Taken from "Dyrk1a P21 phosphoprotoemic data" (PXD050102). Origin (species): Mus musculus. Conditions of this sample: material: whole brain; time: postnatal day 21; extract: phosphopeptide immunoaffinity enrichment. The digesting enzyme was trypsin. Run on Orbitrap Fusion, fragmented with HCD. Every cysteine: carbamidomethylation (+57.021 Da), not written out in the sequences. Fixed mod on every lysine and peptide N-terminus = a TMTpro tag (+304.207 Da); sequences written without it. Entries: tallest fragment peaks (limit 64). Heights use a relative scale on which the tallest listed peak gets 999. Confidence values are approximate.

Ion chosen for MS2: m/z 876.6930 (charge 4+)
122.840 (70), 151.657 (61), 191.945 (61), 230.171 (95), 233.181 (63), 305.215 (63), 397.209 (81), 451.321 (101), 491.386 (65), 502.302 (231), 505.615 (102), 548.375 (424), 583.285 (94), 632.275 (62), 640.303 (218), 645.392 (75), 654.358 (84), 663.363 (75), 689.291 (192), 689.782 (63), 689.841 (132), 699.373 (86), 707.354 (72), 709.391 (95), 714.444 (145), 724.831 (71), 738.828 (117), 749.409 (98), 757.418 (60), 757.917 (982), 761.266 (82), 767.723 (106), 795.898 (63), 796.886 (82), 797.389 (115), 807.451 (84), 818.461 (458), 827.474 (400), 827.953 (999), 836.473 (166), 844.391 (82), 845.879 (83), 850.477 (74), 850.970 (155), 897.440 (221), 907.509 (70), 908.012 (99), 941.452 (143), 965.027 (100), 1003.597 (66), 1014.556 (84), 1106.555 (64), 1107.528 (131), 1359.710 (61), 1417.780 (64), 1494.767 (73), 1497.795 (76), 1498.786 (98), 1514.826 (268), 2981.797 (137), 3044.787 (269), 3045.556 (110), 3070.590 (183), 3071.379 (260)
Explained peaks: y1 +K 451.321 | y6 1003.597 | y6(2+) 502.302 | y10 1417.780 | y10(2+) 709.391 | y11 +P 1514.826 | y11(2+) 757.917 | y11(3+) 505.615 | y12(2+) +V 807.451 | y13(2+) +S 850.970 | y14(2+) +I 907.509 | y15(2+) +D 965.027 | y16(2+) +V 1014.556 | b4 699.373 | b9(2+) 632.275 | b10(2+) +N 689.291 | b11(2+) +V 738.828 | b13(2+) +VD 845.879 | y3-NH3 645.392 | y11-NH3 1497.795 | y11-NH3(2+) 749.409 | b6-H3PO4 897.440 | b9-H3PO4(2+) 583.285 | b10-H3PO4(2+) 640.303 | b11-H3PO4(2+) 689.841 | b13-H3PO4(2+) 796.886 | internal-PPTT 397.209 | whole tag 305.215 | b13-H3PO4(2+) iso1 797.389 | y14(2+) iso1 908.012 | y11-NH3 iso1 1498.786
Top candidate: AAHDES[+79.9663]PGNNVVDISVPPTTDGQRPNK, fairly confident, 95%
Modifications: phosphorylation on S6 | Chemical formula: C133[13C]14H238N39[15N]4O53P | Calculated monoisotopic mass: 3502.7339 Da | Mass error: +2.6 ppm | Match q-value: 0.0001 | Organism: Mus musculus | Stretches of unproven order: A1-D4, E5-N9, P18-D21, G22-N26